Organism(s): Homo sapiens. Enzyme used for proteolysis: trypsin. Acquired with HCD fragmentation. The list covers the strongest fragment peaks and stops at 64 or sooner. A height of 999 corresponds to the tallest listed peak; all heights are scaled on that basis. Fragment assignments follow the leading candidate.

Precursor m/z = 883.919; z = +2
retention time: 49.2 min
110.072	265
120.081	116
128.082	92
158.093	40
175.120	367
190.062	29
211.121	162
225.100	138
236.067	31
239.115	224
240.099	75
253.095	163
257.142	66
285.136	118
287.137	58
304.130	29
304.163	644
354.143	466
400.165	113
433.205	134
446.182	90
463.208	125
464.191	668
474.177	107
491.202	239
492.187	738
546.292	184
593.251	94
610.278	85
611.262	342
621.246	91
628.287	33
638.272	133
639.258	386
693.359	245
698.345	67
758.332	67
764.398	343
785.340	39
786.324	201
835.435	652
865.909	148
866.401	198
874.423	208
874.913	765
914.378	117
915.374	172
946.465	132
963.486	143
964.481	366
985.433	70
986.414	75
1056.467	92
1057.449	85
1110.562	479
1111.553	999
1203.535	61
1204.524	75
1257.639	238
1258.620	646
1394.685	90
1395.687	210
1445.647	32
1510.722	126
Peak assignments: y1 +R = 175.120, y2 +E = 304.163, y3 +E = 433.205, y4 +L = 546.292, y5 +F = 693.359, y6 +A = 764.398, y7 +A = 835.435, y8 +Q(deam) = 964.481, y9 +F = 1111.553, y10 +F = 1258.620, y11 +H = 1395.687, y11^2+ = 698.345, y12 +D = 1510.722, y1-NH3 = 158.093, y2-NH3 = 287.137, y8-H2O = 946.465, b2-H2O = 239.115, b2-NH3 = 240.099, b3-H2O = 354.143, b4-H2O = 491.202, b4-NH3 = 492.187, b5-H2O = 638.272, b5-NH3 = 639.258, b6-H2O = 785.340, b6-NH3 = 786.324, b7-H2O = 914.378, b7-NH3 = 915.374, b8-H2O = 985.433, b8-NH3 = 986.414, b9-H2O = 1056.467, b9-NH3 = 1057.449, b10-H2O = 1203.535, b10-NH3 = 1204.524, b12-H2O = 1445.647, prec-H2O^2+ = 874.913, DH-CO internal = 225.100, DH internal = 253.095, HF-CO internal = 257.142, HF internal = 285.136, DHF internal = 400.165, imm(H) = 110.072, imm(F) = 120.081
Candidate sequences: {"QQDHFFQ(deam)AAFLEER": "high"}
Calculated monoisotopic mass: 1765.8060 Da | Intensity explained: 74% | Backbone bonds with an ion: 12 of 13 | Protein match: Pleckstrin (PLEK, P08567) | Protein's organism: Homo sapiens | Neutral mass: 1765.823 Da